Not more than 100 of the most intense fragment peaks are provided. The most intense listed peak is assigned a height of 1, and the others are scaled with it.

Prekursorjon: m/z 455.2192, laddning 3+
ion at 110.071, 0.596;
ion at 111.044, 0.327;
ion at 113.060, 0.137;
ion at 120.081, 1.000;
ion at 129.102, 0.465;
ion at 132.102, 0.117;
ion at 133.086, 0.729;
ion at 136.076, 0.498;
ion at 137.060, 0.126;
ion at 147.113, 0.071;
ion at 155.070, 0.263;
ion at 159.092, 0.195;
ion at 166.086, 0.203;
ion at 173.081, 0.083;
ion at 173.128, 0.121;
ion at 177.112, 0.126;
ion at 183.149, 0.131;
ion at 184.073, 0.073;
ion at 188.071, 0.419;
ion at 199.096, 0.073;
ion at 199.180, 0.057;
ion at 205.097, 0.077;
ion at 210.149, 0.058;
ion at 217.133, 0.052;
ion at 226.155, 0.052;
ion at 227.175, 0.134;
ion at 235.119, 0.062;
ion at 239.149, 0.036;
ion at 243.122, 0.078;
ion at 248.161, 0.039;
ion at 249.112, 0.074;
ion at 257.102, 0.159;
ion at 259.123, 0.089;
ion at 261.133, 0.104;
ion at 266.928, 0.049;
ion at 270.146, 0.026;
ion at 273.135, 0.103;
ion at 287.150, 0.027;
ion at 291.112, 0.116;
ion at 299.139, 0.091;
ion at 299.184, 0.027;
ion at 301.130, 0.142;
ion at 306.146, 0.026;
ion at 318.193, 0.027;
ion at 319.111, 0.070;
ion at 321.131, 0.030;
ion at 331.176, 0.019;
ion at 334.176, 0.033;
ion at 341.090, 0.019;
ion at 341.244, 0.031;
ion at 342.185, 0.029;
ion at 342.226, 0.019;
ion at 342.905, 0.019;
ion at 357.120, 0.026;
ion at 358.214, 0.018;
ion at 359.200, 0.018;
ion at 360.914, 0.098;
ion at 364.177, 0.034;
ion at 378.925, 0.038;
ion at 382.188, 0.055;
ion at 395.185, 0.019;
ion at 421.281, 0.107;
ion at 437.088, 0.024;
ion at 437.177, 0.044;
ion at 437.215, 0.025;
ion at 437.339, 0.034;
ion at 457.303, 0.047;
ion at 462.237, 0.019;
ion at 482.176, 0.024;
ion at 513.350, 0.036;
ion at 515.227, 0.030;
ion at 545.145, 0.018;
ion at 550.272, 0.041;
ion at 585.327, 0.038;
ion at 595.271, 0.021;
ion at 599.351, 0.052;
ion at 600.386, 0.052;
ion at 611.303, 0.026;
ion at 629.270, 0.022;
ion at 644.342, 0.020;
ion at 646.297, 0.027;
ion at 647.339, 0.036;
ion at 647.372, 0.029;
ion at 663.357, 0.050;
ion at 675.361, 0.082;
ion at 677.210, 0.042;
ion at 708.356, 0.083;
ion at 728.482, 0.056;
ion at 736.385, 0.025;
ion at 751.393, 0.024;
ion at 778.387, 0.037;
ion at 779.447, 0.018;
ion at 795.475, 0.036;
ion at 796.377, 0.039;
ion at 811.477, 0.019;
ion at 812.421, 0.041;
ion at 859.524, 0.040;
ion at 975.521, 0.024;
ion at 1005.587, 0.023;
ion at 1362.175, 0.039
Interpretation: HYVDNKGFPTW
Confidence: 0.99
Alternative assignments: none close
Modifications: none
Formula: C65H86N16O17
Calculated monoisotopic mass: 1362.6357 Da
Error: +0.1 ppm
Intensity explained: 31%
Bond coverage: 6 of 10
Organism: Homo sapiens
Identified fragments: 110.071 H immonium | 120.081 F immonium | 136.076 Y immonium | 159.092 W immonium | 205.097 y1 | 249.112 b4-H2O^2 | 273.135 a2 | 301.130 b2 | 306.146 y2 | 382.188 b3-H2O | 515.227 b4 | 550.272 y4 | 629.270 b5 | 796.377 b7-H2O

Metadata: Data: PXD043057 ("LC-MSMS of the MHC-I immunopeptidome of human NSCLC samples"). Sample: Homo sapiens. Sample details: material: lung tumor tissue; clinical group: non-small cell lung carcinoma; extract: MHC class I immunoprecipitation (W6/32), eluted peptides. No protease digestion was performed before the peptides were measured. The mass spectrometer used for acquisition was orbitrap.